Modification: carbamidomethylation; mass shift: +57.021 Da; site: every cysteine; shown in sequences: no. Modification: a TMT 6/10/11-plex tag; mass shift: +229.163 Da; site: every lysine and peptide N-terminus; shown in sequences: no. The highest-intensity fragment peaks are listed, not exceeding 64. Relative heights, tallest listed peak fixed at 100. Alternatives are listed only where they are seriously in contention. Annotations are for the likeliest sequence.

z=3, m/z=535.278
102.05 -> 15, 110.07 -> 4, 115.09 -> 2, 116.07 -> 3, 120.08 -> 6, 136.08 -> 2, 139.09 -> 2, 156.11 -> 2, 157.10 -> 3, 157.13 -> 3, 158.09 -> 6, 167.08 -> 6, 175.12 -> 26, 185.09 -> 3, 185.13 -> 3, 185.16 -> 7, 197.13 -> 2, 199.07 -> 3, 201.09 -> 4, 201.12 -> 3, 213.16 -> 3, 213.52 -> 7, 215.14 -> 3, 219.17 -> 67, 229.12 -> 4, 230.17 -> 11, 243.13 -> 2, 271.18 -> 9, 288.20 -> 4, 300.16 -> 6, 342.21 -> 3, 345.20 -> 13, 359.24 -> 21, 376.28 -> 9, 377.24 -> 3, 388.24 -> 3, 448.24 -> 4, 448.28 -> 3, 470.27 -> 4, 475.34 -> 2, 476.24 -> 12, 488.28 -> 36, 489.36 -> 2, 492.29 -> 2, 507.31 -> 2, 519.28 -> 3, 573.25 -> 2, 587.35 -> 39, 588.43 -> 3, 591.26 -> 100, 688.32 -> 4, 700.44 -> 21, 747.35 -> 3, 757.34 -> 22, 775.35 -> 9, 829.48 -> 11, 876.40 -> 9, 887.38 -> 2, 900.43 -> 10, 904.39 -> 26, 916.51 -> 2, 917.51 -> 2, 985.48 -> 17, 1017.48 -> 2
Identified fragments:
- imm. E, 102.05
- internal PS-CO, 157.10
- internal AL-CO, 157.13
- y1-NH3, 158.09
- internal PS-H2O, 167.08
- y1, 175.12
- internal PS, 185.09
- internal AL, 185.13
- internal LV-CO, 185.16
- internal EA, 201.09
- internal VE-CO, 201.12
- internal LV, 213.16
- internal EL-CO, 215.14
- internal VE, 229.12
- intact tag, 230.17
- internal EL, 243.13
- y2-NH3, 271.18
- y2, 288.20
- internal VEA, 300.16
- y3-NH3, 342.21
- b1, 345.20
- y3, 359.24
- a2, 448.24
- y4-H2O, 470.27
- b2, 476.24
- y4, 488.28
- b3-H2O, 573.25
- y5, 587.35
- b3, 591.26
- b4, 688.32
- y6, 700.44
- a5, 747.35
- b5-H2O, 757.34
- b5, 775.35
- y7, 829.48
- a6, 876.40
- b6, 904.39
- y8, 916.51
- y8 13C, 917.51
- b7, 1017.48
Potential peptides: {"DMDPSELVEALR": 0.99}
PTMs: only the fixed ones
Formula: C65[13C]4H115N16[15N]O24S
Theoretical neutral mass: 1602.8126 Da
Share of listed intensity explained: 74%
Bond coverage: 11 of 11
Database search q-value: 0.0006
Taxon: Homo sapiens

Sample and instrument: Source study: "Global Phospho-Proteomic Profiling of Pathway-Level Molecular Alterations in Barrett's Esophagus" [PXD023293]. The sample is from Homo sapiens. Sample details: material: esophageal biopsy; multiplexed: Barrett's esophagus, paired adjacent normal and non-Barrett's control biopsies. Cleavage enzyme: trypsin. For these measurements the instrument was Q Exactive HF-X. Processing: isotope clusters collapsed and converted to charge 1; other peaks left as measured.